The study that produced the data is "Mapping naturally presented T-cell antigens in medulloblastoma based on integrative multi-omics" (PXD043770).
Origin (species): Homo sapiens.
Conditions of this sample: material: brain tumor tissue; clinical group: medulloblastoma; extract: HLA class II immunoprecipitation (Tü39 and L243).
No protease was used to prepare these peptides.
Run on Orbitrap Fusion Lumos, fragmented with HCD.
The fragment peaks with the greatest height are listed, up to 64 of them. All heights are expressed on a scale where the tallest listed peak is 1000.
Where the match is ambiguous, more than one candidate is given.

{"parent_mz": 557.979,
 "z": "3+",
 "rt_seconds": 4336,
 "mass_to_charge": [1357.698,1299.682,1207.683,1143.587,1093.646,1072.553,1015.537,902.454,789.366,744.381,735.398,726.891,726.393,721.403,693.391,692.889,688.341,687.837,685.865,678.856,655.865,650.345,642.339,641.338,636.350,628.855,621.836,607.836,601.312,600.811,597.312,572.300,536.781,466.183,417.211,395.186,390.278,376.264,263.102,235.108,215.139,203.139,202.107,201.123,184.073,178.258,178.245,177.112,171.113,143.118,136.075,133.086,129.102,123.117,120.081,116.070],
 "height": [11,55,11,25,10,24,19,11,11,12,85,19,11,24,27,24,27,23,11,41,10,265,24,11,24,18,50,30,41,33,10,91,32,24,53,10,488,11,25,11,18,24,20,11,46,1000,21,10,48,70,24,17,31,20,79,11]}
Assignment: FDNKFHIIGAVGIGIA - 99%
Explained intensity: 27%
Backbone bonds with an ion: 9 of 15
Protein match: CD9 antigen (CD9, P21926)
Protein positions: 189-204
Protein's organism: Homo sapiens
Order not shown by the fragments: F1-D2, N3-H6, I13-G14, I15-A16
Annotation: {"F immonium": 120.081, "y2": 203.139, "a2": 235.108, "b2": 263.102, "b6(2+)": 395.186, "b9(2+)": 536.781, "b10(2+)": 572.300, "b11(2+)": 621.836, "b12-H2O(2+)": 641.338, "b12(2+)": 650.345, "b14-H2O(2+)": 726.393, "b14-NH3(2+)": 726.891, "b14(2+)": 735.398, "b6": 789.366, "b7": 902.454, "b8": 1015.537, "b9": 1072.553, "b10": 1143.587, "b12": 1299.682}